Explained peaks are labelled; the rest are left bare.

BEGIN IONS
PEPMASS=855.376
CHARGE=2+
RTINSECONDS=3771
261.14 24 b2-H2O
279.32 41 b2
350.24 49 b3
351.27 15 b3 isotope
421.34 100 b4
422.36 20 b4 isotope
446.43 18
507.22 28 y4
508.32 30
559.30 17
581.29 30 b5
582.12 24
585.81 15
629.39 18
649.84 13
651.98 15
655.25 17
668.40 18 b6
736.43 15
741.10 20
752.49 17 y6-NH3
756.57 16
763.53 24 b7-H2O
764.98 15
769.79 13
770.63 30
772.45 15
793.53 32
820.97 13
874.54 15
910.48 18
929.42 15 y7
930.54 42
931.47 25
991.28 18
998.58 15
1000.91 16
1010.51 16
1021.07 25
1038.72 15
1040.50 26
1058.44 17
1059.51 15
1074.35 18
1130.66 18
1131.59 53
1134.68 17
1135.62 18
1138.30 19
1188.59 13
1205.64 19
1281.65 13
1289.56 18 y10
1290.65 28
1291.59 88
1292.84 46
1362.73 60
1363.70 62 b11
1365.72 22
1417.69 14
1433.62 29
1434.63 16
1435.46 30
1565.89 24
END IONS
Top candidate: [Formyl]-HLAAC[Carbamidomethyl]SLC[Carbamidomethyl]DFC[Carbamidomethyl]SLK - fair, 80%; else something else - speculative, 20%

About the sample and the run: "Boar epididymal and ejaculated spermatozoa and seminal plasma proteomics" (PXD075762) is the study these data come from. Organism(s): Sus scrofa domesticus. Conditions of this sample: strain: Pietrain; material: epididymal spermatozoa; health: mature fertile; fraction: gel band 17; extract: SDS extraction, SDS-PAGE in-gel tryptic digest. Protease: trypsin. Spectra were recorded on LTQ Orbitrap Velos using CID fragmentation. Fragment masses are of low resolution, good to about 0.5 m/z.